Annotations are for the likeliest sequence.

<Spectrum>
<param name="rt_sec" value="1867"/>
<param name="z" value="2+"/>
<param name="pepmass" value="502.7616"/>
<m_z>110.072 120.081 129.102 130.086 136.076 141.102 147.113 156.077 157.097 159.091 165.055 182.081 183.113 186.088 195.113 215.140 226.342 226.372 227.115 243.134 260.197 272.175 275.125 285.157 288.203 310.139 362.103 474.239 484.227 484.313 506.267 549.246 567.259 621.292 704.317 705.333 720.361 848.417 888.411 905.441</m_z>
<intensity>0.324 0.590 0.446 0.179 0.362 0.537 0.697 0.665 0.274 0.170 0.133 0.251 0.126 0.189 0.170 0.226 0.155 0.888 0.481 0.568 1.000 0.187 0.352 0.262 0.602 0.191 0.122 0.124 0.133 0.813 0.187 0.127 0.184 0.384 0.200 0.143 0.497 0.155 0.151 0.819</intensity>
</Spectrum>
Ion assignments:
147.113  y1 +K
260.197  y2 +I
506.267  y4 +MD
621.292  y5 +D
720.361  y6 +V
848.417  y7 +Q
905.441  y8 +G
157.097  b2 +VG
285.157  b3 +Q
130.086  y1-17
888.411  y8-17
129.102  a2
362.103  int(DMD)
First choice: VGQVDMDIK
Estimated confidence: 0.90
Calculated monoisotopic mass: 1003.5008 Da; Error: +7.8 ppm; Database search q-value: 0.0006; Organism: Homo sapiens; Neutral mass: 1003.509 Da; Order not fixed by the main ion series: M6-D7

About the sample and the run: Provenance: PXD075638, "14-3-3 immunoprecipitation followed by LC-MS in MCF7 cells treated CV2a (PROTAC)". Taxonomy: Homo sapiens. Experimental condition: strain: MCF7; material: cells; extract: pan-14-3-3 immunoprecipitation. Proteolysis: trypsin. Note that the data were acquired on Orbitrap Exploris 480 with HCD fragmentation.